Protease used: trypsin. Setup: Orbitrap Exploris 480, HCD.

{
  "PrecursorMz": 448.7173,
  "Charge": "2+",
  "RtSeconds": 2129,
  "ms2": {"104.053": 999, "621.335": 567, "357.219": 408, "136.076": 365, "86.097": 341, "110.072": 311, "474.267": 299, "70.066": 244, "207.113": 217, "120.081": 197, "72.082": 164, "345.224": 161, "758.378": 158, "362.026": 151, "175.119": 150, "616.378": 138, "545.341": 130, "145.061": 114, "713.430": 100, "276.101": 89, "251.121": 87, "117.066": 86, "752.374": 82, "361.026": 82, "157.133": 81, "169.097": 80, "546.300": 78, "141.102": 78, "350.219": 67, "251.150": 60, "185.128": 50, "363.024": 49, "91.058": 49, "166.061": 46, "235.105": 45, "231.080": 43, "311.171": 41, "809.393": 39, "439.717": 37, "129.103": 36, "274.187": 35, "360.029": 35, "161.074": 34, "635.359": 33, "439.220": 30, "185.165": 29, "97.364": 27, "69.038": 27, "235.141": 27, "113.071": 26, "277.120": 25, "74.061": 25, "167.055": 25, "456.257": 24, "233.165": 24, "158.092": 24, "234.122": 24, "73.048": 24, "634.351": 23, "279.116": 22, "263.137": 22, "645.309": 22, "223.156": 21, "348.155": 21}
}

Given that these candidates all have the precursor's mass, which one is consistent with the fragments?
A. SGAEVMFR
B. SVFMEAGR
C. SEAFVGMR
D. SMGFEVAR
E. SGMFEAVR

E. For the b and y ions, the match counts are 4 for A, 2 for B, 2 for C, 7 for D and 10 for E.

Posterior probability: 0.99
Fragment ions: 72.082 [immonium V], 104.053 [immonium M], 117.066 [a2], 120.081 [immonium F], 145.061 [b2], 158.092 [y1-NH3], 175.119 [y1], 251.121 [int. MF-CO], 274.187 [y2], 276.101 [b3], 277.120 [int. FE], 279.116 [int. MF], 311.171 [y5^2], 345.224 [y3], 348.155 [int. FEA], 439.717 [precursor-H2O^2], 456.257 [y4-H2O], 474.267 [y4], 621.335 [y5], 752.374 [y6], 809.393 [y7]